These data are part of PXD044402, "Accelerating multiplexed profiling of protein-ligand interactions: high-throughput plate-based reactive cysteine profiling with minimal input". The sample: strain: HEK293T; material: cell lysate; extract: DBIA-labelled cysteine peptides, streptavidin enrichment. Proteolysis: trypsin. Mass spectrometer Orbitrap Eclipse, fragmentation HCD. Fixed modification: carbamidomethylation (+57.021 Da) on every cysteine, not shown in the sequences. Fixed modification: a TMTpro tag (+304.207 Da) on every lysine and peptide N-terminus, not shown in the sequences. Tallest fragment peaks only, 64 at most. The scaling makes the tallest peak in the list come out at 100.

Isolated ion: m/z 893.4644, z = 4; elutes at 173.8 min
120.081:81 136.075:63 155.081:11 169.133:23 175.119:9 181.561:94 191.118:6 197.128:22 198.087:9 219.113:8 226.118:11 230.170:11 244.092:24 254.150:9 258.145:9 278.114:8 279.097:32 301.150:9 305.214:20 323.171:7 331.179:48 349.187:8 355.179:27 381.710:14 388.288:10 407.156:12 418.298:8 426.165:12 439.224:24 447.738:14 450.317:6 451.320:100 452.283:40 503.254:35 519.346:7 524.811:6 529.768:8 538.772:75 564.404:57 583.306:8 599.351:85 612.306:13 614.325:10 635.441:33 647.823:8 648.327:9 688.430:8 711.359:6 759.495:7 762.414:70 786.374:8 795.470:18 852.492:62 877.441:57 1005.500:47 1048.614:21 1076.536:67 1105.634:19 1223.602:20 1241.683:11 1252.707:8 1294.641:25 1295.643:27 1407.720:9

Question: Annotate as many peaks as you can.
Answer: 120.081 F immonium; 136.075 Y immonium; 155.081 internal-GP; 169.133 internal-PV-CO; 191.118 internal-AF-CO; 197.128 internal-PV; 219.113 internal-AF; 244.092 internal-DQ; 254.150 internal-GPV; 258.145 internal-SGL; 278.114 internal-YGG; 279.097 internal-YD; 301.150 internal-GGVS; 305.214 tag ion; 407.156 internal-YDQ; 426.165 internal-FYD; 451.320 y1; 452.283 b1; 524.811 y7^2; 564.404 y2; 599.351 b2; 635.441 y3; 762.414 b3; 795.470 y4; 852.492 y5; 877.441 b4; 1005.500 b5; 1048.614 y7; 1076.536 b6; 1105.634 y8; 1223.602 b7; 1252.707 y9; 1294.641 b8; 1295.643 b8 isotope; 1407.720 b9

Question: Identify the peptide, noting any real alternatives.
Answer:
1. FFYDQAFAIYGGVSGLYDFGPVGCALK	99%

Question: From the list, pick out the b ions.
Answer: b1, b2, b3, b4, b5, b6, b7, b8 and b9.

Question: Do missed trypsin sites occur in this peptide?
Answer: None were missed.

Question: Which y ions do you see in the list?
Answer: y1, y2, y3, y4, y5, y7, y8 and y9.

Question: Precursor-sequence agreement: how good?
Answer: The error is +2.6 ppm relative to the theoretical m/z of 893.4620.